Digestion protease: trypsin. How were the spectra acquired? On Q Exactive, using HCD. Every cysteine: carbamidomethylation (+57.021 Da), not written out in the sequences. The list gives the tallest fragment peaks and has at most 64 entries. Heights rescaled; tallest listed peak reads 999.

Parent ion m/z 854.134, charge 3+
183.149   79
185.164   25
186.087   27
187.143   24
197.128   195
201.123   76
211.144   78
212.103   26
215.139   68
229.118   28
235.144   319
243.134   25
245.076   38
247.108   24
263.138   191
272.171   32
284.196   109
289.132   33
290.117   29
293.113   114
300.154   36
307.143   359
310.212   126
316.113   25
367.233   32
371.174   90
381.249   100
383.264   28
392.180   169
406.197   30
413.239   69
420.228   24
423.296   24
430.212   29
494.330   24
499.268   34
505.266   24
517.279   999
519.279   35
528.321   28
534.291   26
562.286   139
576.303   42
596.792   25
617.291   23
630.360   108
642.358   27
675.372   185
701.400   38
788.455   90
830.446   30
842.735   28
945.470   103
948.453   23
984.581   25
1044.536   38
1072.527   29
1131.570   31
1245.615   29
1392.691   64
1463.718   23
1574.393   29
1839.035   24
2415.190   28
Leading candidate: VYQ[+0.9840]IGIIPVIAFNSVDEALPLCK
Est. probability: 0.99
Formula: C119H190N26O34S
Observed mass: 2559.380 Da
Matched peaks: 307.143 y2, 420.228 y3, 517.279 y4, 630.360 y5, 701.400 y6, 830.446 y7, 945.470 y8, 1044.536 y9, 1131.570 y10, 1245.615 y11, 1392.691 y12, 1463.718 y13, 263.138 b2, 392.180 b3, 505.266 b4, 562.286 b5, 675.372 b6, 788.455 b7, 984.581 b9, 289.132 y2-H2O, 290.117 y2-NH3, 499.268 y4-H2O, 235.144 a2, 534.291 a5, 183.149 IP-CO internal, 197.128 PV internal, 211.144 IP internal, 215.139 Q[+0.9840]I-CO internal, 243.134 Q[+0.9840]I internal, 245.076 DE internal, 284.196 IGI internal, 293.113 YQ[+0.9840] internal, 300.154 Q[+0.9840]IG internal, 310.212 IPV internal, 316.113 DEA internal, 371.174 PLC internal, 381.249 GIIP internal, 406.197 YQ[+0.9840]I internal, 413.239 Q[+0.9840]IGI internal, 423.296 IIPV internal, 528.321 PVIAF internal, 642.358 PVIAFN internal